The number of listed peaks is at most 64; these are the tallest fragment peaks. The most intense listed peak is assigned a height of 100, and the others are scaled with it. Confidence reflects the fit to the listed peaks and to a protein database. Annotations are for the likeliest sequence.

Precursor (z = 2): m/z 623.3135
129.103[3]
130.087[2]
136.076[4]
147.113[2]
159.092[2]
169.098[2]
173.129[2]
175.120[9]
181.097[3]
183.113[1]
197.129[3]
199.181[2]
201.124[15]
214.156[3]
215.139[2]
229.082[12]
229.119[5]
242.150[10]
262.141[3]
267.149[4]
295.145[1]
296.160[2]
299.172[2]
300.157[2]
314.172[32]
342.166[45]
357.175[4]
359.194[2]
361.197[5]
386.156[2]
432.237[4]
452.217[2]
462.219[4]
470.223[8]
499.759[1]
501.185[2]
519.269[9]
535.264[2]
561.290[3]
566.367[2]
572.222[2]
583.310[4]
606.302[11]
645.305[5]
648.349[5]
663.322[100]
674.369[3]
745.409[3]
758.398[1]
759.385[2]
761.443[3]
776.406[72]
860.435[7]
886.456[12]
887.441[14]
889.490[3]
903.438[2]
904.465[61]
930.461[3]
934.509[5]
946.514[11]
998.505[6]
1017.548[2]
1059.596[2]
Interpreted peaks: 175.120 [y1], 361.197 [y2], 432.237 [y3], 519.269 [y4], 606.302 [y5], 663.322 [y6], 776.406 [y7], 904.465 [y8], 1017.548 [y9], 229.082 [b2], 342.166 [b3], 470.223 [b4], 583.310 [b5], 758.398 [y7-H2O], 759.385 [y7-NH3], 886.456 [y8-H2O], 887.441 [y8-NH3], 452.217 [b4-H2O], 314.172 [a3], 201.124 [DI-CO internal], 214.156 [IQ-CO internal], 229.119 [DI internal], 242.150 [IQ internal], 299.172 [QIG internal], 357.175 [DIQ internal], 159.092 [W immonium]
Proposed peptides:
  [Acetyl]-ADIQIGSSAWR, 99%
Modified residues: acetylation on the N-terminus; Formula: C54H84N16O18; Calculated monoisotopic mass: 1244.6150 Da; Error: -2.0 ppm; Backbone bonds with an ion: 9 of 10; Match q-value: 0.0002; Protein's organism: Sordaria macrospora; Stretches of unproven order: A1-D2

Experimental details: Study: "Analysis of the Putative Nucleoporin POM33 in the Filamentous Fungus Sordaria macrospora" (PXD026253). Species of origin: Sordaria macrospora. Sample conditions: material: mycelium; medium: biomalt maize medium (BMM), liquid; time: 3 days growth; extract: anti-TagRFP-T pulldown, in-gel tryptic digest. Protein digestion was performed with trypsin. The measurements were made on Q Exactive HF. Peaks come from MaxQuant's processed lists, in which most multiply charged fragments are given as 1+.